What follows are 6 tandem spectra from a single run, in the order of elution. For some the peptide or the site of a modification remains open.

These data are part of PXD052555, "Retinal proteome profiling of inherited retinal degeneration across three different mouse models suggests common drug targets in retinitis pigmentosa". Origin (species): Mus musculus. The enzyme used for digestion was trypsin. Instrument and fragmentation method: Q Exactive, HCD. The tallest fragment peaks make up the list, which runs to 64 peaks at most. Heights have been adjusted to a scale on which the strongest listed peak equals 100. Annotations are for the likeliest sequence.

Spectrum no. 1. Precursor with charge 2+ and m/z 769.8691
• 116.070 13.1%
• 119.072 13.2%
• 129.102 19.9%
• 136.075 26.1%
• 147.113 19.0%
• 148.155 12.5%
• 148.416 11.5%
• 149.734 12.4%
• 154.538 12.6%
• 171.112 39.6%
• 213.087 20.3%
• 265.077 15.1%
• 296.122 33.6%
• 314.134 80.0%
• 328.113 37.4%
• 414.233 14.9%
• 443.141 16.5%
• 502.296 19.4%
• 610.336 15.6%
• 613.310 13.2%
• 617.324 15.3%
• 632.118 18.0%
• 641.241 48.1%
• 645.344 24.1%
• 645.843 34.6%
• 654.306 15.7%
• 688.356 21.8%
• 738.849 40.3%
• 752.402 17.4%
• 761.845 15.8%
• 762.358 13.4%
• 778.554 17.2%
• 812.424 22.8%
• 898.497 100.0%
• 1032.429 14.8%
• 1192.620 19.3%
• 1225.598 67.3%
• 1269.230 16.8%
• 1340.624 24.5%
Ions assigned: 147.113 -> y1, 502.296 -> y4, 617.324 -> y5, 688.356 -> y6, 898.497 -> y8, 1225.598 -> y11, 613.310 -> y11++, 1340.624 -> y12, 314.134 -> b3, 641.241 -> b6, 129.102 -> y1-H2O, 296.122 -> b3-H2O, 171.112 -> a2, 213.087 -> internal DP, 328.113 -> internal DPD, 443.141 -> internal DPDD
Likeliest peptide: PTDPDDPLADQNIK - 99%
Modifications: none | Bond coverage: 7 of 13 | Stretches of unproven order: P1-T2, P4-D6, P7-L8, Q11-I13

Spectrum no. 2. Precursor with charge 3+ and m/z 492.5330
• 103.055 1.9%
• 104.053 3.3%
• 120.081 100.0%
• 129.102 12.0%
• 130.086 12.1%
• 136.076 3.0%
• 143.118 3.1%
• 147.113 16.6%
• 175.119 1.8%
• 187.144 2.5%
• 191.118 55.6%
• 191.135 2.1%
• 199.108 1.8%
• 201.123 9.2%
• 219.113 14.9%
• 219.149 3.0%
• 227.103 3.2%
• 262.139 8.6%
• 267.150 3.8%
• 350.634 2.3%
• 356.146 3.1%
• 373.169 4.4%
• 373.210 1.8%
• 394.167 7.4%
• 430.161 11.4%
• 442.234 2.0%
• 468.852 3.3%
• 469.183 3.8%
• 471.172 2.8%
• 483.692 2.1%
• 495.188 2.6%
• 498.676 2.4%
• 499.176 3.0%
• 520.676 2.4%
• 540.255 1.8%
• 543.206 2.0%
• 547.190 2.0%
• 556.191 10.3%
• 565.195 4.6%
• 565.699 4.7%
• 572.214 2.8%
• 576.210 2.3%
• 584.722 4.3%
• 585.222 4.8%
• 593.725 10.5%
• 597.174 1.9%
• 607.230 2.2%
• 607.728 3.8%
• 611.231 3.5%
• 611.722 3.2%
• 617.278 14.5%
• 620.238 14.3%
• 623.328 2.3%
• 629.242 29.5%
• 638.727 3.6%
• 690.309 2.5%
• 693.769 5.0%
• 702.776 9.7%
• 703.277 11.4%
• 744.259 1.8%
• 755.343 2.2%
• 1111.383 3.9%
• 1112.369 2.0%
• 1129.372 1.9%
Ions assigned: 147.113 -> y1, 262.139 -> y2, 617.278 -> y5, 593.725 -> y10++, 629.242 -> y11++, 702.776 -> y12++, 468.852 -> y12+++, 219.113 -> b2, 129.102 -> y1-H2O, 130.086 -> y1-NH3, 373.169 -> y3-H2O, 483.692 -> y8-H2O++, 584.722 -> y10-H2O++, 620.238 -> y11-H2O++, 693.769 -> y12-H2O++, 191.118 -> a2, 199.108 -> internal PE-CO, 227.103 -> internal PE, 356.146 -> internal PEE, 471.172 -> internal PEED, 120.081 -> Imm-F, 469.183 -> y12+++ 13C, 585.222 -> y10-H2O++ 13C, 703.277 -> y12++ 13C
Likeliest peptide: AFASDITDPEEDK and a calcium ion in place of two protons (+37.947 Da), position not fixed by the fragments - 90%

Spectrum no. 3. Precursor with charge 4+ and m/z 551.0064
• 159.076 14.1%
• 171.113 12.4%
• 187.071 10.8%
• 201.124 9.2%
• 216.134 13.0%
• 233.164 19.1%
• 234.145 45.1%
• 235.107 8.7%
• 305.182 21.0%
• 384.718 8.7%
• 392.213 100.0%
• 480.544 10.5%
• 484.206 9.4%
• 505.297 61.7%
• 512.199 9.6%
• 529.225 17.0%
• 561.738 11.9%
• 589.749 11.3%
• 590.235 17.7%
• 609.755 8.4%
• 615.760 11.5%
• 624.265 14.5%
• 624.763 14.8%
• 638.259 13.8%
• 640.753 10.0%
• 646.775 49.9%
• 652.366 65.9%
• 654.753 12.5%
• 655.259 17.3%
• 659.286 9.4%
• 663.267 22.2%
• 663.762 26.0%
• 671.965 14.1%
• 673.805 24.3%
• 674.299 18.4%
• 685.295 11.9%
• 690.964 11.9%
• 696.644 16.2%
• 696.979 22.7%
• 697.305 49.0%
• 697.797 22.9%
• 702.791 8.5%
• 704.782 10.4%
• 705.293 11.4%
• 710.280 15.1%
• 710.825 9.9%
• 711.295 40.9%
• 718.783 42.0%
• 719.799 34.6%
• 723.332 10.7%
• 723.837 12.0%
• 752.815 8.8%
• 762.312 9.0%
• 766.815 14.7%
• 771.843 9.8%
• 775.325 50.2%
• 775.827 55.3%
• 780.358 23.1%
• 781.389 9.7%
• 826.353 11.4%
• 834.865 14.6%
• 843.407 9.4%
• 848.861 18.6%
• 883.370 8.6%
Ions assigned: 234.145 -> y2, 305.182 -> y3, 392.213 -> y4, 505.297 -> y5, 652.366 -> y6, 624.265 -> y11++, 723.332 -> y13++, 780.358 -> y14++, 171.113 -> b2, 529.225 -> b5, 216.134 -> y2-H2O, 771.843 -> y14-NH3++, 512.199 -> b5-NH3, 624.763 -> y11++ 13C, 723.837 -> y13++ 13C
Likeliest peptide: LGEDNINVVEGNEQFISASK and a calcium ion in place of two protons (+37.947 Da), position not fixed by the fragments - 90%

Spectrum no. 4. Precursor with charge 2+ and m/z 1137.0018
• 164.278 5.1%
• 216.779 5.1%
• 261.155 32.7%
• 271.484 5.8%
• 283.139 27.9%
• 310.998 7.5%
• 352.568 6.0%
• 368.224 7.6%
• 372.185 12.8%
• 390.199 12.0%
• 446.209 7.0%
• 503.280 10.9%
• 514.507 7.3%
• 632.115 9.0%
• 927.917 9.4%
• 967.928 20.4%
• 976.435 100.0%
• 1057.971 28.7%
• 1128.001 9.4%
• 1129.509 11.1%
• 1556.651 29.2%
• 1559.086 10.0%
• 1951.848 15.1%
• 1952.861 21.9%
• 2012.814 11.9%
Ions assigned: nothing assigned
Likeliest peptide: unknown

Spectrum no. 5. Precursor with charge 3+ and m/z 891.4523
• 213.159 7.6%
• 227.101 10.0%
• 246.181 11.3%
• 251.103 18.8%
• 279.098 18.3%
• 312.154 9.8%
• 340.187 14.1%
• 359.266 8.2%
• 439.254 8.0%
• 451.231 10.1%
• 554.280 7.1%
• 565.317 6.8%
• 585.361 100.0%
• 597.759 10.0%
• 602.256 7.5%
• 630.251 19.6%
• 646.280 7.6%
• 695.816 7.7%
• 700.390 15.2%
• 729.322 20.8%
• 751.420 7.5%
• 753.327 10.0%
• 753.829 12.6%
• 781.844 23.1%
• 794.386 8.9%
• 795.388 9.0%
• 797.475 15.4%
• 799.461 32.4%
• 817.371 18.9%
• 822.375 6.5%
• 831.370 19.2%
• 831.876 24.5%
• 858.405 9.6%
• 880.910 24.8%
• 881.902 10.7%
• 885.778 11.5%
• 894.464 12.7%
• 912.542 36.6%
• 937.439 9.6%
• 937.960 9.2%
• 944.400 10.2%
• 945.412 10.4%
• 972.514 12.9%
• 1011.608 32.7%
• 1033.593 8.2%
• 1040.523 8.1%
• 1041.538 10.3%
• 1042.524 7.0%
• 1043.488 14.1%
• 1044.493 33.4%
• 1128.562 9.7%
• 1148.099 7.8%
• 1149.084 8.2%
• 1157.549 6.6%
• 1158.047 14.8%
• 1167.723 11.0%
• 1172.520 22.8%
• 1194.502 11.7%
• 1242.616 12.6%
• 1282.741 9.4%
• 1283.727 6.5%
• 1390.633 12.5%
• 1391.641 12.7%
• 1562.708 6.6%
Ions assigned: 246.181 -> y2, 359.266 -> y3, 585.361 -> y5, 700.390 -> y6, 799.461 -> y7, 912.542 -> y8, 1011.608 -> y9, 1282.741 -> y12, 972.514 -> y18++, 1148.099 -> y21++, 279.098 -> b2, 630.251 -> b5, 729.322 -> b6, 944.400 -> b8, 1043.488 -> b9, 1194.502 -> b10, 597.759 -> b10++, 646.280 -> b11++, 1390.633 -> b12, 695.816 -> b12++, 753.327 -> b13++, 781.844 -> b14++, 831.370 -> b15++, 880.910 -> b16++, 937.439 -> b17++, 1044.493 -> b19++, 1157.549 -> b21++, 822.375 -> b15-H2O++, 251.103 -> a2, 602.256 -> a5, 885.778 -> p-NH3+++, 213.159 -> internal VL, 227.101 -> internal PE, 312.154 -> internal PVD, 340.187 -> internal PEL, 439.254 -> internal PELV, 451.231 -> internal VDHV, 753.829 -> b13++ 13C, 831.876 -> b15++ 13C, 1158.047 -> b21++ 13C, 1391.641 -> b12 13C
Likeliest peptide: DYVDHVSQVEPVDGVVLVDPELVK + a sodium ion in place of a proton (+21.982 Da) (site open) - 90%

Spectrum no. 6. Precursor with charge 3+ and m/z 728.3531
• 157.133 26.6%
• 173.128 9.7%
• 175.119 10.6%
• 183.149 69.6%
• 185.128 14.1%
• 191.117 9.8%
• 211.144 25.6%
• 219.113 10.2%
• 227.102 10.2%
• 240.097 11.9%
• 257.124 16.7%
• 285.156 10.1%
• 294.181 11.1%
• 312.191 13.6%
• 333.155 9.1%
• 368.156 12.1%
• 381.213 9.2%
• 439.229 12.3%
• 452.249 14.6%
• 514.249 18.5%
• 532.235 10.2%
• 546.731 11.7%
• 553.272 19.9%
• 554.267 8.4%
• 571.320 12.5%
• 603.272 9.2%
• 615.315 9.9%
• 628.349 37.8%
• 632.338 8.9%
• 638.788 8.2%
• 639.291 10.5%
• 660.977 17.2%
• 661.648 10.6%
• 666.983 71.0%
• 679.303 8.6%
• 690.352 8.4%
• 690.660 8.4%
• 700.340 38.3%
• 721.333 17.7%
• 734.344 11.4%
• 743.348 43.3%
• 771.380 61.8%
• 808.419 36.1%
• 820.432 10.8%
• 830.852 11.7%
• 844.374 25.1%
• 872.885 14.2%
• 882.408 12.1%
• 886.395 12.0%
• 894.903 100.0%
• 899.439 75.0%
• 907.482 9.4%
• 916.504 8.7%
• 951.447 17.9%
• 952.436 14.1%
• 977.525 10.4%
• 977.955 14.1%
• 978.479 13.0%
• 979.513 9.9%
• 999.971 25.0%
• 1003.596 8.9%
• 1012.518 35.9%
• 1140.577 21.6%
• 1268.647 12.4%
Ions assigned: 294.181 -> y2, 381.213 -> y3, 452.249 -> y4, 808.419 -> y8, 907.482 -> y9, 743.348 -> y15++, 844.374 -> y17++, 894.903 -> y18++, 951.447 -> y19++, 999.971 -> y20++, 666.983 -> y20+++, 690.660 -> y21+++, 185.128 -> b2, 734.344 -> y15-H2O++, 886.395 -> y18-NH3++, 157.133 -> a2, 312.191 -> internal PIT, 514.249 -> internal PITSD
Likeliest peptide: LAPITSDPTEAAAVGAVEASFK with a calcium ion in place of two protons (+37.947 Da) (unlocalised) - 40%